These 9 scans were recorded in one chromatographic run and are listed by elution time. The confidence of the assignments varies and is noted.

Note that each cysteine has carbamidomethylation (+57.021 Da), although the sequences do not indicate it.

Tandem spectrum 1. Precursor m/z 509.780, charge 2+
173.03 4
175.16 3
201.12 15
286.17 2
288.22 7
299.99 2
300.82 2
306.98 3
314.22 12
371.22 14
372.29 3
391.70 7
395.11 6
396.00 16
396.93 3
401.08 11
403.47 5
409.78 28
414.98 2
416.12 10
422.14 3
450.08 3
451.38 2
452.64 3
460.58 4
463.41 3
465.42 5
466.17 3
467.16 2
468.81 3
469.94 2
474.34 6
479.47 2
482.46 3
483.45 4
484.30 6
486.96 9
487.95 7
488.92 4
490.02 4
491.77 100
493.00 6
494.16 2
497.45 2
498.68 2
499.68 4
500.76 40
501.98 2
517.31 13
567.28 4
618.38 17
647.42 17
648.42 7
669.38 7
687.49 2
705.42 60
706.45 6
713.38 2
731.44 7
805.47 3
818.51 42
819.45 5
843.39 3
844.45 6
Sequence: AEISTTQLR
Probability: 99%
Annotation:
ion	m/z
a2	173.03
y1	175.16
b2	201.12
a3	286.17
y2	288.22
b3	314.22
b4 or y7-H2O 2+	401.08
y7 2+	409.78
y3	416.12
b5-H2O	484.30
parent-H2O 2+	500.76
y4	517.31
y5	618.38
y6-H2O	687.49
y6	705.42
y6 iso1	706.45
b7-H2O	713.38
b7	731.44
y7	818.51
y7 iso1	819.45
b8	844.45

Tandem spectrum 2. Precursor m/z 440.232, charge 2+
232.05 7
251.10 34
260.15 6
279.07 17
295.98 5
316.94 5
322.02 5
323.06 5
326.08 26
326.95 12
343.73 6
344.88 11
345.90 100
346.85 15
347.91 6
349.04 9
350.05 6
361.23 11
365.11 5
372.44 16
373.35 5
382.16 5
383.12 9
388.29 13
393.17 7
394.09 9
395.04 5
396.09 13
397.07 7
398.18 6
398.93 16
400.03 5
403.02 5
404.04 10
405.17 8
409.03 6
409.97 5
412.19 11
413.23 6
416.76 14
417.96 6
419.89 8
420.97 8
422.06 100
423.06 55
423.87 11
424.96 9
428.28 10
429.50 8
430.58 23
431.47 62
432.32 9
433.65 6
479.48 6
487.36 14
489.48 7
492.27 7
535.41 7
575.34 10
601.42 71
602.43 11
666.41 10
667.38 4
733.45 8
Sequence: DYNVQIK
Probability: 90%
Annotation:
ion	m/z
a2	251.10
y2	260.15
b2	279.07
a3	365.11
y3	388.29
b3	393.17
parent-H2O 2+	431.47
y4	487.36
b4	492.27
y5	601.42
y5 iso1	602.43
b6	733.45

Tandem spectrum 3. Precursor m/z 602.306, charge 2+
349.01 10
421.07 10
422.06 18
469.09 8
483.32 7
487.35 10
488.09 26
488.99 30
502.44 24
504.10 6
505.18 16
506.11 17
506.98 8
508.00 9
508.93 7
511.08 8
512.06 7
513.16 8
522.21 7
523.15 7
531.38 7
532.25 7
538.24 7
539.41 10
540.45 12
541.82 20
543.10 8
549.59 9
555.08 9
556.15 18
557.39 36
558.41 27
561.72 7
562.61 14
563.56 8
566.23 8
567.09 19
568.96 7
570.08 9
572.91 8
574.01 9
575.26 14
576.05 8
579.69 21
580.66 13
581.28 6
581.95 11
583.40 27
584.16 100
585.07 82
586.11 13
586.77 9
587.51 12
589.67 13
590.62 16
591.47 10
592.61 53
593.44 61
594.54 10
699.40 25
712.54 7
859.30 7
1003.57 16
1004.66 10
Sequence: SLSGCPIAAAEK
Probability: 90%
Annotation:
ion	m/z
y10 2+	502.44
b5	505.18
b6-H2O	584.16
parent-H2O 2+	593.44
y7	699.40
y8	859.30
y10	1003.57
y10 iso1	1004.66

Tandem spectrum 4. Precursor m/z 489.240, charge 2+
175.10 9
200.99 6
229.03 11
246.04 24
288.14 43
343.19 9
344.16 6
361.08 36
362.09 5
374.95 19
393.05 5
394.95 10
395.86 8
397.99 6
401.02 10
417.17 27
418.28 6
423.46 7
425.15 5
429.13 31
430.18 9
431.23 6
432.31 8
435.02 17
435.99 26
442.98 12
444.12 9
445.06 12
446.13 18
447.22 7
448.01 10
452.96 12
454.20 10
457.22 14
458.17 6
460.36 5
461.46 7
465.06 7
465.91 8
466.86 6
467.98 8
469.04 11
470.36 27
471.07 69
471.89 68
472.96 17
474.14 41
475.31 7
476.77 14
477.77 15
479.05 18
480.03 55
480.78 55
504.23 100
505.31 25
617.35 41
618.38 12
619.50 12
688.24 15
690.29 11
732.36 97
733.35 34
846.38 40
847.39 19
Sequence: MNDLSEIR
Probability: 99%
Annotation:
ion	m/z
y1	175.10
b2-NH3	229.03
b2	246.04
y2	288.14
b3	361.08
b3 iso1	362.09
y3	417.17
y3 iso1	418.28
a4	446.13
b4-NH3	457.22
b4-NH3 iso1	458.17
b4	474.14
b4 iso1	475.31
parent-H2O 2+	480.03
y4	504.23
y4 iso1	505.31
y5	617.35
y5 iso1	618.38
b6	690.29
y6	732.36
y6 iso1	733.35
y7	846.38
y7 iso1	847.39

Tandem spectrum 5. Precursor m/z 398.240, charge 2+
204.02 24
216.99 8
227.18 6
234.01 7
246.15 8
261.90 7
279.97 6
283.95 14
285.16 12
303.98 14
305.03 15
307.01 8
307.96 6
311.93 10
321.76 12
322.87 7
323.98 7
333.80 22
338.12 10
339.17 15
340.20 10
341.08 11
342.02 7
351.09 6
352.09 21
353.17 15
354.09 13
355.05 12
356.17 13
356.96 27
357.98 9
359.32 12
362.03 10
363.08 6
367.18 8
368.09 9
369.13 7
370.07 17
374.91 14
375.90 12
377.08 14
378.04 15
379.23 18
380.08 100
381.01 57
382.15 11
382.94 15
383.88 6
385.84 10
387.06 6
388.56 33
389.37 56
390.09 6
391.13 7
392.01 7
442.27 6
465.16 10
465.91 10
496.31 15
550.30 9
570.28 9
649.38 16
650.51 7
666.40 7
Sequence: ADLLHVK
Probability: 70%
Other contenders: EIGHLVK (confidence 20%)
More than one peptide fits the precursor and some of the fragments.
Annotation, taking the likeliest candidate:
ion	m/z
y2	246.15
parent-H2O 2+	389.37
y4	496.31
b5	550.30
b6	649.38
b6 iso1	650.51

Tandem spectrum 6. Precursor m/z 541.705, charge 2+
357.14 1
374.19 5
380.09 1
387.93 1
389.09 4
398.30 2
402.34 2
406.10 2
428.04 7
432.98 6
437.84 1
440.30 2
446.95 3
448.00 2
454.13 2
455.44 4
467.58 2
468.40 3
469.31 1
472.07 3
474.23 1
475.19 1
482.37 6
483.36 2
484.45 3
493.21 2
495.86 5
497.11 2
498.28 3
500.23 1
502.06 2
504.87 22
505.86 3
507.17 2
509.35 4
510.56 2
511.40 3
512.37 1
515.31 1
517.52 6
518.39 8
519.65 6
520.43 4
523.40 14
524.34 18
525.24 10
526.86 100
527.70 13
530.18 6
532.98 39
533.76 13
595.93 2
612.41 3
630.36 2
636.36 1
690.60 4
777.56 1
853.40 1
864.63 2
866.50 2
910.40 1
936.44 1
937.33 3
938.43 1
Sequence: not identified

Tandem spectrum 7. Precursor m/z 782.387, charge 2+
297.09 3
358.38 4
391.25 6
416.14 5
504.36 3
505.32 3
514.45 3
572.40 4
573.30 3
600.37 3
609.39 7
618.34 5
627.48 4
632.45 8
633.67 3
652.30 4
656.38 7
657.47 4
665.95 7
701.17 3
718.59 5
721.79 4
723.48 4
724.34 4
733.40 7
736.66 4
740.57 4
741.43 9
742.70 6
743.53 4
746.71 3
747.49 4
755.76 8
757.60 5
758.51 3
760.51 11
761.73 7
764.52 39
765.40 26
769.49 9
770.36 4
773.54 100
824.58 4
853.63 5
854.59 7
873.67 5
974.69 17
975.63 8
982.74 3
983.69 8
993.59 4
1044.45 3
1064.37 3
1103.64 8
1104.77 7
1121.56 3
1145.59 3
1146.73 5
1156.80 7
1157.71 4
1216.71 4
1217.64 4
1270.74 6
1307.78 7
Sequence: QQGFETLQQIDEK
Probability: 99%
Annotation:
ion	m/z
y3	391.25
y4	504.36
b5-H2O	572.40
y5	632.45
y6	760.51
parent-H2O 2+	773.54
y7	873.67
y8	974.69
y8 iso1	975.63
y9	1103.64
y9 iso1	1104.77
b11-H2O	1270.74
y11	1307.78

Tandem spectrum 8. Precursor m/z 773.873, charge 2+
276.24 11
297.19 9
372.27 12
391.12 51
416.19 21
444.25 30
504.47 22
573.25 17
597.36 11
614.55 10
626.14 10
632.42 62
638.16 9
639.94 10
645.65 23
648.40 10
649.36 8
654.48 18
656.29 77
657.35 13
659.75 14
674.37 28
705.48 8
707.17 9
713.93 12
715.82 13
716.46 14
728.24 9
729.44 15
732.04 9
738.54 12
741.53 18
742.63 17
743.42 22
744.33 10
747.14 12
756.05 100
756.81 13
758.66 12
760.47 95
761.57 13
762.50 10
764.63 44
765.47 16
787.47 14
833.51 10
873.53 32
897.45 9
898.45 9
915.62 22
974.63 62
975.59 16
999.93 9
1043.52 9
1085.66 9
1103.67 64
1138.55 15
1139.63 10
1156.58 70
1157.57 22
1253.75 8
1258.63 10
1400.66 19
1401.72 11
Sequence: [Gln->pyro-Glu]-QQGFETLQQIDEK
Probability: 99%
Annotation:
ion	m/z
y2	276.24
b3	297.19
y3	391.12
a4	416.19
b4	444.25
y4	504.47
b5	573.25
y10 2+	626.14
y5	632.42
y11 2+	654.48
b6-H2O	656.29
b6	674.37
y6-NH3	743.42
y6-NH3 iso1	744.33
y6	760.47
y6 iso1	761.57
parent-H2O 2+	764.63
b7	787.47
y7	873.53
b8-H2O	897.45
b8	915.62
y8	974.63
y8 iso1	975.59
b9	1043.52
y9-H2O	1085.66
y9	1103.67
b10-H2O	1138.55
b10	1156.58
b10 iso1	1157.57
b11-H2O	1253.75
b12	1400.66
b12 iso1	1401.72

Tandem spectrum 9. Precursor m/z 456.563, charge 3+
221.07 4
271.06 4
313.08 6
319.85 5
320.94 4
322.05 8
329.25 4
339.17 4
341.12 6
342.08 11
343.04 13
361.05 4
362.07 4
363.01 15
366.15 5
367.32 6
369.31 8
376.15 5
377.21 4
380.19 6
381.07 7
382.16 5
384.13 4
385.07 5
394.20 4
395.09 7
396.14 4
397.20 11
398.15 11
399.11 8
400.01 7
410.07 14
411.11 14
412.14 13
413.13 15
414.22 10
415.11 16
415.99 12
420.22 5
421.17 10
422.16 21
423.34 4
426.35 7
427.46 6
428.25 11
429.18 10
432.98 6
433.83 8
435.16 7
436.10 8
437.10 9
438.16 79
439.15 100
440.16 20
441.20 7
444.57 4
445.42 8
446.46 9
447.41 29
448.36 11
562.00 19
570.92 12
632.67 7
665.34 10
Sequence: unknown

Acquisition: The material is from Mus musculus. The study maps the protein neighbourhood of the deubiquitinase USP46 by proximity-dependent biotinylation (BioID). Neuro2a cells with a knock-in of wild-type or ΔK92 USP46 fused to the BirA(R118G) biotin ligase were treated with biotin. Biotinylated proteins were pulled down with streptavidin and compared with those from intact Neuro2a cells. Conditions of this sample: strain: Neuro2a; material: cells; treatment: biotin; extract: streptavidin pull-down, SDS-PAGE gel slice, in-gel trypsin digest; method: nanoLC C18, LTQ-Orbitrap Velos Pro, data-dependent CID. Digestion: trypsin. Expect fragment mass errors of up to 0.5 m/z.